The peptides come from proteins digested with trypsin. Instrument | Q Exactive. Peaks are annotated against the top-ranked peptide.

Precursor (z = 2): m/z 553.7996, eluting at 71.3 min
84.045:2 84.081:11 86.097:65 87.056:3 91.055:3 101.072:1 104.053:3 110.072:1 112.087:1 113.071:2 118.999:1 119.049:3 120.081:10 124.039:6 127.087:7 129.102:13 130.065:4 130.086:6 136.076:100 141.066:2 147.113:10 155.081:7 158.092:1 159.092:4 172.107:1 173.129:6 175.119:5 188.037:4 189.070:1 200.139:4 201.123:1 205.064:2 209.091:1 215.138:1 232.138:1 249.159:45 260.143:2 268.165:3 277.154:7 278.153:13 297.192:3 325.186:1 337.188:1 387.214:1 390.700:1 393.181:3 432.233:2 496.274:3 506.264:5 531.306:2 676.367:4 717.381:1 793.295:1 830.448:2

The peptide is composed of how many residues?
The peptide has 10 residues.

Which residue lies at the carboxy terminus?
Lysine [K].

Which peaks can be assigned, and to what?
147.11 -> y_1 +K | 278.15 -> y_2 +M | 393.18 -> y_3 +D | 506.26 -> y_4 +L | 676.37 -> y_6 +GI | 387.21 -> y_7^2 +P | 830.45 -> y_8 +G | 277.15 -> b_2 +LY | 129.10 -> y_1-H2O | 130.09 -> y_1-NH3 | 260.14 -> y_2-H2O | 249.16 -> a_2 | 127.09 -> int. GP-CO | 155.08 -> int. GP | 268.17 -> int. PGI | 325.19 -> int. GPGI | 496.27 -> int. PGILD | 84.08 -> immonium K-NH3 | 86.10 -> immonium L/I | 104.05 -> immonium M | 136.08 -> immonium Y

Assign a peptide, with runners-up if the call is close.
* LYGPGILDMK (prob. 0.99)

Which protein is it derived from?
Peptidase M20/M25/M40 family protein (BG04_2619, A0A0B6AJM8), residues 107 to 116.

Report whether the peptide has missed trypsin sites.
It has none.